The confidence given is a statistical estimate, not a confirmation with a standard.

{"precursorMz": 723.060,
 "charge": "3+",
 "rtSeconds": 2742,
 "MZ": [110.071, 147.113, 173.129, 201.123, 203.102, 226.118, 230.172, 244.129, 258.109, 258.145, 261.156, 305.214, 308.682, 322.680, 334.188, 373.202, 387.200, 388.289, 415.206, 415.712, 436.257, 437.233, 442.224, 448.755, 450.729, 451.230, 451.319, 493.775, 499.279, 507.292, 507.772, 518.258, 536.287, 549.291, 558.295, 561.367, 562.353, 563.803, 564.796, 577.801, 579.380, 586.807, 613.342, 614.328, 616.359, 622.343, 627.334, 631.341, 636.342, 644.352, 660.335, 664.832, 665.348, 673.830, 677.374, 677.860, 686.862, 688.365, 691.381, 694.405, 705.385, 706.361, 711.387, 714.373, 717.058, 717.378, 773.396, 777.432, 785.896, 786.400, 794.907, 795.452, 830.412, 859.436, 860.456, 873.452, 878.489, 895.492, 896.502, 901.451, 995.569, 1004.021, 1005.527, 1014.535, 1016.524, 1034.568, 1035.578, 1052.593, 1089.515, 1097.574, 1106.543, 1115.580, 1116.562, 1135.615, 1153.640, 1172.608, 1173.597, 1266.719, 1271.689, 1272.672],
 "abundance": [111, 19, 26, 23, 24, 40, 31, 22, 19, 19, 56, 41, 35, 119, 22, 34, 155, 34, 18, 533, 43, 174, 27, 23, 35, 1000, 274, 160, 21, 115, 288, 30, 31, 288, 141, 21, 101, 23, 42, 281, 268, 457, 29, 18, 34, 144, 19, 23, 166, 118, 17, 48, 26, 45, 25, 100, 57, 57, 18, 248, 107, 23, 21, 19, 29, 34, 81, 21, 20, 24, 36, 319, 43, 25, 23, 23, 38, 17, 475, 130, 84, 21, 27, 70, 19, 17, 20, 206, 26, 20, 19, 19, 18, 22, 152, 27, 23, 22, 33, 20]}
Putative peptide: (+304.21)-MAHEGALTGVTTDQK(+304.21) (confidence 0.99)
Modifications: a TMTpro tag on the N-terminus and a TMTpro tag on K15; Chemical formula: C80[13C]14H157N21[15N]4O30S; Explained intensity: 80%; Bonds covered: 14 of 14; Precursor neutral mass: 2166.158 Da; Residues whose order the peaks leave open: none
Assigned peaks: 451.319: y1, 579.380: y2, 694.405: y3, 795.452: y4, 896.502: y5, 448.755: y5++, 995.569: y6, 1052.593: y7, 1153.640: y8, 1266.719: y9, 436.257: b1, 507.292: b2, 644.352: b3, 322.680: b3++, 773.396: b4, 387.200: b4++, 830.412: b5, 415.712: b5++, 901.451: b6, 451.230: b6++, 1014.535: b7, 507.772: b7++, 1115.580: b8, 558.295: b8++, 1172.608: b9, 586.807: b9++, 636.342: b10++, 686.862: b11++, 794.907: b13++, 561.367: y2-H2O, 562.353: y2-NH3, 677.374: y3-NH3, 777.432: y4-H2O, 878.489: y5-H2O, 442.224: b6-H2O++, 1097.574: b8-H2O, 549.291: b8-H2O++, 577.801: b9-H2O++, 627.334: b10-H2O++, 677.860: b11-H2O++, 785.896: b13-H2O++, 616.359: a3, 873.452: a6, 717.058: p-H2O+++, 717.378: p-NH3+++, 173.129: VT-CO internal, 201.123: VT internal, 203.102: TT internal, 258.109: EGA internal, 258.145: TGV internal, 110.071: imm(H), 305.214: cleaved tag, 786.400: b13-H2O++ isotope, 1173.597: b9 isotope

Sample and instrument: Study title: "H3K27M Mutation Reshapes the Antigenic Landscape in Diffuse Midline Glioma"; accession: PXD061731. Organism(s): Homo sapiens. The study asks how the H3K27M histone mutation shapes HLA class I peptide presentation in paediatric diffuse midline glioma. Patient-derived H3K27M-mutant cell lines and isogenic lines with the mutant allele knocked out were profiled by immunopeptidomics, basal and after IFN-gamma stimulation. This subset holds the untreated BT245 parental and knockout samples, each as two acetonitrile fraction pools. Sample details: strain: BT245; material: cells; genotype: H3K27M mutant (parental); health: diffuse midline glioma, H3K27-altered; treatment: untreated; medium: tumour stem medium; extract: HLA class I immunoprecipitation (W6/32). Cleaved with trypsin. These are HCD spectra acquired on Orbitrap Exploris 480.